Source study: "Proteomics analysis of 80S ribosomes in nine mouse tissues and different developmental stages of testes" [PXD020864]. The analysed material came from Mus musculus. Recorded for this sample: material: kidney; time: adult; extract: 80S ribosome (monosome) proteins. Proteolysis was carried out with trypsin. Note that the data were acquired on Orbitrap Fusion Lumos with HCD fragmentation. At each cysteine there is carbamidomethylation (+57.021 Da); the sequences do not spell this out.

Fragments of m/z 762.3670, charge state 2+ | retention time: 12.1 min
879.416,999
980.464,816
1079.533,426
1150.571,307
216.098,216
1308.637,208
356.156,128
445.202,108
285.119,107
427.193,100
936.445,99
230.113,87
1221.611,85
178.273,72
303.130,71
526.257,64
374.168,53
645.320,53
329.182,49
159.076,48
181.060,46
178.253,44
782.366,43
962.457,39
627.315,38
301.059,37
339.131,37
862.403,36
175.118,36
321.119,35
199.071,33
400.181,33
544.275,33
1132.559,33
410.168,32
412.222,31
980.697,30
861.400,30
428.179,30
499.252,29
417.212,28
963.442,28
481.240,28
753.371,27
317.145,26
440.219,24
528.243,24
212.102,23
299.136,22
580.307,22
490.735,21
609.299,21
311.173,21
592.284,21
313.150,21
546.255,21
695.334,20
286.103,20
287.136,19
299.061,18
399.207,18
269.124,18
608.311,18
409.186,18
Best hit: SQSAAVTPSSSTSSAR (almost certain, 99%)
Modifications: none | Chemical formula: C59H102N20O27 | Calculated monoisotopic mass: 1522.7223 Da | Precursor mass error: -1.9 ppm | Bond coverage: 9 of 15 | Order not shown by the fragments: S1-Q2, S10-A15
Peak assignments: internal-SA (159.076), y1 (175.118), b2-NH3 (199.071), internal-SAA-H2O (212.102), b2 (216.098), internal-SAA (230.113), internal-QSA-H2O (269.124), b3-H2O (285.119), b3-NH3 (286.103), internal-QSA (287.136), b3 (303.130), internal-SAAV (329.182), b4-H2O (356.156), b4 (374.168), a5 (417.212), b5-H2O (427.193), b5-NH3 (428.179), b5 (445.202), y10++ (490.735), b6-H2O (526.257), b6 (544.275), b7-H2O (627.315), b7 (645.320), y7 (695.334), precursor-H2O++ (753.371), y8 (782.366), y9-H2O (861.400), y9 (879.416), y10-H2O (962.457), y10-NH3 (963.442), y10 (980.464), y11 (1079.533), y12-H2O (1132.559), y12 (1150.571), y13 (1221.611), y14 (1308.637)